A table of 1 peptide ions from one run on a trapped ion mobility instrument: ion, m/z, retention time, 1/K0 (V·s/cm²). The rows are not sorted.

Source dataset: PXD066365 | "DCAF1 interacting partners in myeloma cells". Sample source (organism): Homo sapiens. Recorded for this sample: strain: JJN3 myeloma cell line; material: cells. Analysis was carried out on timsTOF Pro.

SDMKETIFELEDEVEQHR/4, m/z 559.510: 93.9 min, 1/K0 0.836